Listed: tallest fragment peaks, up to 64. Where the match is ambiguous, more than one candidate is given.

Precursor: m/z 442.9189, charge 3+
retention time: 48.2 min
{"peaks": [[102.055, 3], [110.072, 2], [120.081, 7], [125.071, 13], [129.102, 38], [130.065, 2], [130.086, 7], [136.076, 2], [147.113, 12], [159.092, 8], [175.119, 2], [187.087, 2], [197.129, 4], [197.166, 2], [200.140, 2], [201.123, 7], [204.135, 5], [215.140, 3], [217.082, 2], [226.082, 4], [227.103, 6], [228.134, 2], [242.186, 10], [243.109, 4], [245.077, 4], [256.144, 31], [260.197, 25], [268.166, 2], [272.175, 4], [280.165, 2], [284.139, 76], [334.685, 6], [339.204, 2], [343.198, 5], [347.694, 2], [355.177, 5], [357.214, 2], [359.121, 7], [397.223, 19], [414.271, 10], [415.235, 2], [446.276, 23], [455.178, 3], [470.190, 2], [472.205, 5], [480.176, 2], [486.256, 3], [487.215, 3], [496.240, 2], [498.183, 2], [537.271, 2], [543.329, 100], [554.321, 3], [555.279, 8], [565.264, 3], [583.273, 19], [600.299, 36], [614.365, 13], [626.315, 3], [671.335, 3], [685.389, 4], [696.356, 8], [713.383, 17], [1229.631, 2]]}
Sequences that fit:
1. LKDENLAPWLK	99%
Mods: none
Monoisotopic mass: 1325.7343 Da
Matched intensity: 79%
Cleavages seen: 9 of 10
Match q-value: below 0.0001
From protein: Clathrin light chain (G4VQS3)
Location: 58-68
Measured neutral mass: 1325.735 Da
Assignments:
| m/z | ion |
|---|---|
| 147.113 | y1 |
| 260.197 | y2 |
| 446.276 | y3 |
| 543.329 | y4 |
| 614.365 | y5 |
| 242.186 | b2 |
| 357.214 | b3 |
| 486.256 | b4 |
| 600.299 | b5 |
| 713.383 | b6 |
| 129.102 | y1-H2O |
| 130.086 | y1-NH3 |
| 339.204 | b3-H2O |
| 583.273 | b5-NH3 |
| 696.356 | b6-NH3 |
| 685.389 | a6 |
| 200.140 | internal NL-CO |
| 217.082 | internal DE-CO |
| 228.134 | internal NL |
| 245.077 | internal DE |
| 256.144 | internal PW-CO |
| 284.139 | internal PW |
| 355.177 | internal APW |
| 359.121 | internal DEN |
| 397.223 | internal PWL |
| 472.205 | internal DENL |
| 487.215 | internal KDEN |
| 102.055 | imm. E |
| 159.092 | imm. W |

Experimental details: Sample from Schistosoma mansoni. Sample details: material: esophageal fragment; time: adult, 45 days after mouse infection. The protein sample was treated with trypsin for digestion.